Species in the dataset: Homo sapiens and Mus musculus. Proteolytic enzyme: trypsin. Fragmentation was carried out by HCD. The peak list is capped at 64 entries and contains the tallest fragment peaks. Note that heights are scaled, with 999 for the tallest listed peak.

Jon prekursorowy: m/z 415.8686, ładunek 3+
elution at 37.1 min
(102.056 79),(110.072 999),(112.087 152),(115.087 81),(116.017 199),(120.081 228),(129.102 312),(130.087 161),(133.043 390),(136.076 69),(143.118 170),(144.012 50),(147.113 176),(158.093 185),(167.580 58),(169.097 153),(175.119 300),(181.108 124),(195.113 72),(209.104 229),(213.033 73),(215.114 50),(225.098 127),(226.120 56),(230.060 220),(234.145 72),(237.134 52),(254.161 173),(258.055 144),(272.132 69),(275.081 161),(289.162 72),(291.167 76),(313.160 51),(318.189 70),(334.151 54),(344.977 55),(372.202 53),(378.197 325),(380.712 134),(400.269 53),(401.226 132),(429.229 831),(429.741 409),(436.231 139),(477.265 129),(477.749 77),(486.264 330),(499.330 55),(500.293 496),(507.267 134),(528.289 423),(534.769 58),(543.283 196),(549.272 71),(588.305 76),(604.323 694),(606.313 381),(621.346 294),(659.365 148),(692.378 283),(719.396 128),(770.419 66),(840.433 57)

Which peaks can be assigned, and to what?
[(112.087, "immonium R-NH3"), (120.081, "immonium F"), (133.043, "a1"), (158.093, "y1-NH3"), (175.119, "y1"), (215.114, "y2-NH3"), (258.055, "b2-NH3"), (272.132, "y3-NH3"), (275.081, "b2"), (289.162, "y3"), (372.202, "y7-NH3 2+"), (380.712, "y7 2+"), (436.231, "y4"), (477.749, "y9-NH3 2+"), (486.264, "y9 2+"), (507.267, "y5"), (534.769, "y10-NH3 2+"), (543.283, "y10 2+"), (604.323, "y6")]

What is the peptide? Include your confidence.
C[Carbamidomethyl]NNPRPAFGGR
Match confidence: 0.99
Could also be: -

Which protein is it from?
A disintegrin and metalloproteinase with thrombospondin motifs 13 (ADAMTS13, Q76LX8, Homo sapiens), residues 411 to 421; the same sequence is also encoded elsewhere (other genes: 1).

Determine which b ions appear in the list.
b2.